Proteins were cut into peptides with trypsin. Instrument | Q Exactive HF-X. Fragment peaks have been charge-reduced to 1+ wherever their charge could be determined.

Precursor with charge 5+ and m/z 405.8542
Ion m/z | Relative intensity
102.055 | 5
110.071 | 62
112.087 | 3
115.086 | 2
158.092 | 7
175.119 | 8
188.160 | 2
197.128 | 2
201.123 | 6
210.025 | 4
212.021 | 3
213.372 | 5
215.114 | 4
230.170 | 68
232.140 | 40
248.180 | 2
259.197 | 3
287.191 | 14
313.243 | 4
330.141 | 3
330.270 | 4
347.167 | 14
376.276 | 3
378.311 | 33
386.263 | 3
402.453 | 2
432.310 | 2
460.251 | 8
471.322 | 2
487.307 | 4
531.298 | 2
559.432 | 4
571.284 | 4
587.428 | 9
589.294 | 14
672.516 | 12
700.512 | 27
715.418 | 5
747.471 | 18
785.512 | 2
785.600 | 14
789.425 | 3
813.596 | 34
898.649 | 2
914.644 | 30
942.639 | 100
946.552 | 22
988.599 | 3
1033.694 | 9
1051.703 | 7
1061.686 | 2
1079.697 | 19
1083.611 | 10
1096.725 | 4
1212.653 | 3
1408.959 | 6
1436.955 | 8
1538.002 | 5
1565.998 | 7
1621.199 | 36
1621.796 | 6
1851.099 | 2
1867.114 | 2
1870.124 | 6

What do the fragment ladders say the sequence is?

The precursor sits at m/z 405.8542 with charge 5+, so the neutral mass is 2024.235 Da.

With water plus a proton (19.018) as the starting point, the y ladder from the C-terminus reads:
y1 175.119: +156.101 = R
y2 232.140: +57.021 = G
y3 347.167: +115.027 = D
y4 460.251: +113.084 = L/I
y5 589.294: +129.043 = E
y6 946.552: +357.258 = K(+229.16)
y7 1083.611: +137.059 = H
y8 1212.653: +129.042 = E
From: last y ion; to: whole peptide (MH+); difference: 812.59 = an unread stretch

b ladder (N-terminus first), start = proton (1.007):
b1 587.428: +586.421 = K(+229.16) with the terminal +229.16
b2 700.512: +113.084 = L/I
b3 813.596: +113.084 = L/I
b4 942.639: +129.043 = E
b5 1079.697: +137.058 = H
b6 1436.955: +357.258 = K(+229.16)
b7 1565.998: +129.043 = E

The peptide [TMT6plex]-K[TMT6plex]LLEHK[TMT6plex]EIDGR is the match, with a theoretical mass of 2024.235 Da. The steps do not tell L from I, so the letters chosen there are not shown by the ladders.

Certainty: 0.99
Assignments: 102.055 = immonium E | 110.071 = immonium H | 112.087 = immonium R-NH3 | 158.092 = y1-NH3 | 175.119 = y1 | 215.114 = y2-NH3 | 230.170 = intact tag | 232.140 = y2 | 330.141 = y3-NH3 | 347.167 = y3 | 402.453 = prec-NH3^5+ | 460.251 = y4 | 487.307 = int K[TMT6plex]E | 559.432 = a1 | 571.284 = y5-H2O | 587.428 = b1 | 589.294 = y5 | 672.516 = a2 | 700.512 = b2 | 715.418 = int K[TMT6plex]EID | 785.600 = a3 | 813.596 = b3 | 914.644 = a4 | 942.639 = b4 | 946.552 = y6 | 1051.703 = a5 | 1061.686 = b5-H2O | 1079.697 = b5 | 1083.611 = y7 | 1212.653 = y8 | 1408.959 = a6 | 1436.955 = b6 | 1538.002 = a7 | 1565.998 = b7